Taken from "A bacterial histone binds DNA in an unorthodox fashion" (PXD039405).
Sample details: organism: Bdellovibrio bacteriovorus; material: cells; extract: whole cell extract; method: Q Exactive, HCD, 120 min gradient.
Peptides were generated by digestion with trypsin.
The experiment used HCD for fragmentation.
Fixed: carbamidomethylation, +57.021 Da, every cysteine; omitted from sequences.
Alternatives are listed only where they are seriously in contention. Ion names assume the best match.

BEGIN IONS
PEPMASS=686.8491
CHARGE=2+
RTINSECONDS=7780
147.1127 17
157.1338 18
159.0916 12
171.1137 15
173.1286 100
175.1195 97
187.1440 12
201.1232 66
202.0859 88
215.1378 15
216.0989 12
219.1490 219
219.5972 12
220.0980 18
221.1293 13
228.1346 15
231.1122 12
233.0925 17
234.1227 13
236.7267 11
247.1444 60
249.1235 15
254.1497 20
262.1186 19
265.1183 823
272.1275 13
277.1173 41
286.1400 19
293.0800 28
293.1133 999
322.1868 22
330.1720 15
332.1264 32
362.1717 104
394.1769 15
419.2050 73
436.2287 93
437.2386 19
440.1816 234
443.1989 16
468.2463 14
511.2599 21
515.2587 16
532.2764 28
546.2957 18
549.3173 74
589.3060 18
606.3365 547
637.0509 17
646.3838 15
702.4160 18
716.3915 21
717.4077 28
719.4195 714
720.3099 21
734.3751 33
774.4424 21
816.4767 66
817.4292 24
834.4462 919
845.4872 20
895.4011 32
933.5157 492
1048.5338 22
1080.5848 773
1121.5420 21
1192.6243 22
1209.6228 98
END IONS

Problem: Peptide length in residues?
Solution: It contains 11 residues.

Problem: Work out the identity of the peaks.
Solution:
175.1195	y1
322.1868	y2
436.2287	y3
549.3173	y4
606.3365	y5
719.4195	y6
834.4462	y7
933.5157	y8
1080.5848	y9
1209.6228	y10
293.1133	b2
440.1816	b3
419.2050	y3-NH3
589.3060	y5-NH3
265.1183	a2
171.1137	int(LG)
219.1490	int(FV-CO)
228.1346	int(LN)
234.1227	int(NF-CO)
247.1444	int(FV)
249.1235	int(EF-CO)
262.1186	int(NF)
277.1173	int(EF)
286.1400	int(DLG)
362.1717	int(FVD)

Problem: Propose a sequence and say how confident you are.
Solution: YEFVDLGLNFR (near certain, 99%)